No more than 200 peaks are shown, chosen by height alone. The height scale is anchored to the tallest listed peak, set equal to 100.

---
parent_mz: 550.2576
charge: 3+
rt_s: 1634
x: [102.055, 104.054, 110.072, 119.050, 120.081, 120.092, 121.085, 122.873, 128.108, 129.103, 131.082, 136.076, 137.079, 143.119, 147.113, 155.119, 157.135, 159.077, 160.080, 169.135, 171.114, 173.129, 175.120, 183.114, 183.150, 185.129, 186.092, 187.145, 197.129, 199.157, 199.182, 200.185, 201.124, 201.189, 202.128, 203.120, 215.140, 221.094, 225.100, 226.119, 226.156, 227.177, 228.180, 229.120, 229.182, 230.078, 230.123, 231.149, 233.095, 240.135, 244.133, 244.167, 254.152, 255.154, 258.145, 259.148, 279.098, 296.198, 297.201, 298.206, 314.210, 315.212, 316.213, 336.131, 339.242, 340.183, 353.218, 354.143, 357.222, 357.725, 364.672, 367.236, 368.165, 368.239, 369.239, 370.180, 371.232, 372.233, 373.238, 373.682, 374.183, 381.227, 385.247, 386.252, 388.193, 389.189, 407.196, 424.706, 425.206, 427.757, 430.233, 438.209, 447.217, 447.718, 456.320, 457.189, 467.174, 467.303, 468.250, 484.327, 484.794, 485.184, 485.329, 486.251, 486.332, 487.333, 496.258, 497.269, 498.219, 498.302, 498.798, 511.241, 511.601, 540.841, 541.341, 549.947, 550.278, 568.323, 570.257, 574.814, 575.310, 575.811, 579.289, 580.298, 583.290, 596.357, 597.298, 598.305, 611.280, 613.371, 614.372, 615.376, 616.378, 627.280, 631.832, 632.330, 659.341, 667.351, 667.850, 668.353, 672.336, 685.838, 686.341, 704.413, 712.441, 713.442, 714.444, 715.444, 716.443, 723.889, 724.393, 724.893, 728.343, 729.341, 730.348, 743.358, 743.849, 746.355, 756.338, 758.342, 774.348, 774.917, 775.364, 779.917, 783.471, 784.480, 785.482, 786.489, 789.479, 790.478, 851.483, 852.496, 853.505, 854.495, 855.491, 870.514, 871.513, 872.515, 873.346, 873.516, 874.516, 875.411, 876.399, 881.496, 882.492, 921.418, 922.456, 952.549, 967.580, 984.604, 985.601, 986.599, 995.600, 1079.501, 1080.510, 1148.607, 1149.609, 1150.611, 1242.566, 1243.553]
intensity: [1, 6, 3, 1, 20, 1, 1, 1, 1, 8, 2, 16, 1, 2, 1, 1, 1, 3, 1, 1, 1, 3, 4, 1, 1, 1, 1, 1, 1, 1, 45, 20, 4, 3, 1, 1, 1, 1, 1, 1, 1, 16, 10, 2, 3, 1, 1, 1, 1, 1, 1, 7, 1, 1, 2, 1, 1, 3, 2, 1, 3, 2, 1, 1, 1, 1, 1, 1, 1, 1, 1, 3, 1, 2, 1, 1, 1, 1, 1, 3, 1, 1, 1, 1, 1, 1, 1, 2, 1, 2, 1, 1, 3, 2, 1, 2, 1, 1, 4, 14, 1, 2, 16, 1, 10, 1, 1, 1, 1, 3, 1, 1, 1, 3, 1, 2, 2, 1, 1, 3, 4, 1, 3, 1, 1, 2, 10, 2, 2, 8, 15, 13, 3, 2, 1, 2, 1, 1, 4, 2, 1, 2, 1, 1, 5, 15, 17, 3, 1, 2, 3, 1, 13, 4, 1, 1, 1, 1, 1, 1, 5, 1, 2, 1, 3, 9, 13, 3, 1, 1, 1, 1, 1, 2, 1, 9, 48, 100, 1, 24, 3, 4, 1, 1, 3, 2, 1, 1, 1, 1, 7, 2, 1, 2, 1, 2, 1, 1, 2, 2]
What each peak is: {"102.06": "imm E", "104.05": "imm M", "110.07": "imm H", "120.08": "imm F", "121.09": "imm F isotope", "129.10": "y1-H2O", "136.08": "imm Y", "137.08": "imm Y isotope", "147.11": "y1", "226.12": "y4-NH3++", "226.16": "y2-H2O", "244.17": "y2", "279.10": "b2", "364.67": "y6++", "381.23": "y3", "407.20": "b3", "438.21": "y7++", "570.26": "b4", "579.29": "y5-H2O", "580.30": "y5-H2O isotope", "597.30": "y5", "598.31": "y5 isotope", "627.28": "b5", "685.84": "y11++", "686.34": "y11++ isotope", "728.34": "y6", "729.34": "y6 isotope", "730.35": "y6 2nd isotope", "746.36": "a6", "756.34": "b6-H2O", "774.35": "b6", "875.41": "y7", "921.42": "b7", "1079.50": "y9", "1080.51": "y9 isotope", "1242.57": "y10"}
Putative IDs: {"YDKYGFFMESHPK": "99%"}
PTMs: none | Molecular formula: C78H105N17O21S | Calculated monoisotopic mass: 1647.7392 Da | Precursor mass error: +7.2 ppm | Explained intensity: 17% | Bond coverage: 10 of 12 | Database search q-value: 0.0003 | Source protein: Disulfide reductase (C3Y92_00565, A0A4P6HJ47) | Peptide ends: one end was not made by the enzyme

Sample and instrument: Digestion protease: trypsin. Peptides were fragmented with HCD and the spectra were recorded on Orbitrap Exploris 480.